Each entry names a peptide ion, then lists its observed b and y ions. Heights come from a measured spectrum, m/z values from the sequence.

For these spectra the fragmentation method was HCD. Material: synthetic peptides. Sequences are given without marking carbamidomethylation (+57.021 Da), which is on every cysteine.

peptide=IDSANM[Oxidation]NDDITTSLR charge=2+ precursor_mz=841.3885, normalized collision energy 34
	175.119/100 (y1)
	229.118/17 (b2)
	288.203/18 (y2)
	316.150/13 (b3)
	375.235/16 (y3)
	476.283/16 (y4)
	577.330/24 (y5)
	805.441/18 (y7)
	1034.511/30 (y9)

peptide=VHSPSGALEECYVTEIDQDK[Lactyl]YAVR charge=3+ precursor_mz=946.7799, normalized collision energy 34
	175.119/72 (y1)
	237.135/24 (b2)
	274.187/49 (y2)
	324.167/26 (b3)
	345.224/33 (y3)
	508.288/19 (y4)
	636.310/27 (b7)
	708.404/31 (y5)
	749.394/27 (b8)
	823.431/27 (y6)
	878.437/26 (b9)
	951.489/40 (y7)
	1066.516/100 (y8)
	1179.600/67 (y9)
	1308.643/29 (y10)
	1409.691/73 (y11)
	1429.642/14 (b13)

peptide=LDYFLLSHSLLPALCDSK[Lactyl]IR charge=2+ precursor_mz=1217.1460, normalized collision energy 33
	175.119/24 (y1)
	229.118/17 (b2)
	288.203/5 (y2)
	392.182/67 (b3)
	488.319/6 (y3)
	539.250/50 (b4)
	575.351/100 (y4)
	652.334/29 (b5)
	690.378/11 (y5)
	765.418/7 (b6)
	834.941/1 (y14 2+)
	852.450/5 (b7)
	989.509/10 (b8)
	1076.541/25 (b9)
	1103.090/2 (y18 2+)
	1189.625/10 (b10)
	1302.709/15 (b11)

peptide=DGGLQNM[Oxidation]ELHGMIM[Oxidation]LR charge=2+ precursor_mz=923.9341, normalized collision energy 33
	173.056/12 (b2)
	175.119/59 (y1)
	230.077/100 (b3)
	288.203/21 (y2)
	343.161/39 (b4)
	435.238/19 (y3)
	471.220/18 (b5)
	548.323/13 (y4)
	585.263/10 (b6)
	736.384/54 (y6)
	873.443/44 (y7)
	986.527/14 (y8)
	1111.484/6 (b10)
	1115.570/12 (y9)
	1262.605/6 (y10)